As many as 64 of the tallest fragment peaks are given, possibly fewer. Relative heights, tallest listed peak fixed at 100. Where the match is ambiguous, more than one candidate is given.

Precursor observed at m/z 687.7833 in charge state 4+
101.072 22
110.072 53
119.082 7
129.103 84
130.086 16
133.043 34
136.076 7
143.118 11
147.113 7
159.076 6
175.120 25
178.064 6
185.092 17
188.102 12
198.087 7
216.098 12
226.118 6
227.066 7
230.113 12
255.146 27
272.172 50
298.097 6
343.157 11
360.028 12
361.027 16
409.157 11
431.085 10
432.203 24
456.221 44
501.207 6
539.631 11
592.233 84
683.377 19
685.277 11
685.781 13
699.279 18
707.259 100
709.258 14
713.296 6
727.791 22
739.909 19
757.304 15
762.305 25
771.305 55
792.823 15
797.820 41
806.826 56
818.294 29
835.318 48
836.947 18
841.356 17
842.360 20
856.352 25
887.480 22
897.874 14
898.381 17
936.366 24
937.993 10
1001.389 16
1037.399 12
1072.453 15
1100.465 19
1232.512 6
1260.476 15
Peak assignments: 101.072: imm(Q); 110.072: imm(H); 133.043: imm(C(cam)); 159.076: internal SA; 175.120: y1+; 185.092: b2+; 198.087: internal GSA-H2O; 216.098: internal GSA; 230.113: internal TQ; 255.146: y2-NH3+; 272.172: y2+; 298.097: internal C(cam)H; 409.157: y6-H2O++; 432.203: y3+; 456.221: b4+; 501.207: b8++; 592.233: y4+; 699.279: b11++; 707.259: y5+; 713.296: b6+; 727.791: b12++; 762.305: b13-H2O++; 771.305: b13++; 797.820: b14-H2O++; 806.826: b14++; 818.294: y6-NH3+; 835.318: y6+; 841.356: b7+; 856.352: b15++; 897.874: b16-H2O++; 898.381: b16-NH3++; 936.366: y7+; 1001.389: b8+; 1037.399: y8+; 1100.465: b9+; 1260.476: b10+
Best hit: SPRDPC(cam)QC(cam)VC(cam)HGSAVTTQDC(cam)C(cam)PR (0.99)
Elemental formula: C105H170N38O39S5 | Protein's organism: Homo sapiens | Order not fixed by the main ion series: S1-P2, R3-D4, P5-C6

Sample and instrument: Sample: Homo sapiens. Experimental condition: material: peripheral blood mononuclear cells; treatment: untreated control; extract: cytoplasmic proteins; method: LC-MS/MS, Q Exactive. Proteolysis was carried out with trypsin. Frag. method: HCD.